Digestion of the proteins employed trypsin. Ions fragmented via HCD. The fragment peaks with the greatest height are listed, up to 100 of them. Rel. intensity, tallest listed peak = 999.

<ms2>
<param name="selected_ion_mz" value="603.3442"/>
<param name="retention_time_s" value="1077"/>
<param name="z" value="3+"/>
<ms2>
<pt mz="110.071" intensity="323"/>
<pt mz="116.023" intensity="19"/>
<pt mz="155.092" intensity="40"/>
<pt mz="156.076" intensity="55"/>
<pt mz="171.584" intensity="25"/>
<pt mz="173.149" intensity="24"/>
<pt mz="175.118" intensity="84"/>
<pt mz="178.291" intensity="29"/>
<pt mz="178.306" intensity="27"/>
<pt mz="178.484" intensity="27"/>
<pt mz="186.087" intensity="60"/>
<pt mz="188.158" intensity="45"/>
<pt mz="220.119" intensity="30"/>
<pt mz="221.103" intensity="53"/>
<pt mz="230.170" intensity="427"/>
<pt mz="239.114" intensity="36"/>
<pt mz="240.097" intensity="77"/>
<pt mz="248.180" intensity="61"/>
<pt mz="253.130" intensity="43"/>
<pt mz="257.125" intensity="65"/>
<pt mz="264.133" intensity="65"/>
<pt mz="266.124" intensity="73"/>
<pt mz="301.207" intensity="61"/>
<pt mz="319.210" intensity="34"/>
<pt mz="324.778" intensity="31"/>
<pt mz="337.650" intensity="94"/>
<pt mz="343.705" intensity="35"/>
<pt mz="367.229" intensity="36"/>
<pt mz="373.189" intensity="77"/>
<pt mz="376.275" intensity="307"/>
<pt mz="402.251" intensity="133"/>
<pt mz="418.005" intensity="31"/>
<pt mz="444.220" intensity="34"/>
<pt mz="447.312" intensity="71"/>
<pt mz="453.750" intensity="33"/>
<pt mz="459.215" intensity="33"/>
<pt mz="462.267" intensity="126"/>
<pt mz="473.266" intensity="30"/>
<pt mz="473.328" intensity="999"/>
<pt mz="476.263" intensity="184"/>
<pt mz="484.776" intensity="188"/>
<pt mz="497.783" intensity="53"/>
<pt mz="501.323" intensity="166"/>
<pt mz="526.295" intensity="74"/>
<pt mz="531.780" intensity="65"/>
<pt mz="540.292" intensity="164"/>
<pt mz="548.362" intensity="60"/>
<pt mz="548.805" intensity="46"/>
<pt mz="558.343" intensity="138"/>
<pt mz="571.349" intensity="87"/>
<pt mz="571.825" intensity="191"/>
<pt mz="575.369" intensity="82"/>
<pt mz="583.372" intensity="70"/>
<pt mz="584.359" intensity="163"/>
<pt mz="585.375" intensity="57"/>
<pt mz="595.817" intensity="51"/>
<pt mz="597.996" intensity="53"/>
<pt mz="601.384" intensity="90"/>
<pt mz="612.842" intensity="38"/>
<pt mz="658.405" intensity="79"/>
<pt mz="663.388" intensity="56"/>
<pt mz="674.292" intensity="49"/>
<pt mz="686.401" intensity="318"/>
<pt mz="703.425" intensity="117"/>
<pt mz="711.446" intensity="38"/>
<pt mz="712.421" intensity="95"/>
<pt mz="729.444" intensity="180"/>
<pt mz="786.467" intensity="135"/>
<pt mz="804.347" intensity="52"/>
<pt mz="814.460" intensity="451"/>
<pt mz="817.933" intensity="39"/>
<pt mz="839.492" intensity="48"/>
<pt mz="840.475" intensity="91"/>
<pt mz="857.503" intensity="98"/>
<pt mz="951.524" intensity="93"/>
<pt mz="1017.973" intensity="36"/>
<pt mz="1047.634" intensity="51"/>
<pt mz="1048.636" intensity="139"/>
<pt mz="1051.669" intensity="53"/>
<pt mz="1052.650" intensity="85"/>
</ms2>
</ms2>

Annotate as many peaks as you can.
y1 = 376.275; y2 = 473.328; y3 = 601.384; y4 = 729.444; y5 = 857.503; y6(2+) = 497.783; b1 = 301.207; b2 = 402.251; b3 = 501.323; b4 = 558.343; b5 = 686.401; b6 = 814.460; b7 = 951.524; b7(2+) = 476.263; b8(2+) = 540.292; y3-18 = 583.372; y3-17 = 584.359; y4-17 = 712.421; y5-17 = 840.475; b8-17(2+) = 531.780; a5 = 658.405; a6 = 786.467; internal GQ = 186.087; internal QQ = 257.125; internal QH = 266.124; immonium H = 110.071; intact tag = 230.170

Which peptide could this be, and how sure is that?
[+229.1629]-ATVGQQHQQQPK[+229.1629]
Match confidence: 0.99

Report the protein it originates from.
YLP motif-containing protein 1 (Ylpm1, D3YWX2, Mus musculus), residues 837 to 848.

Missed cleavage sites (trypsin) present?
None were missed.

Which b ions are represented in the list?
b1, b2, b3, b4, b5, b6, b7 and b8.

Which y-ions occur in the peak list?
y1, y2, y3, y4, y5 and y6.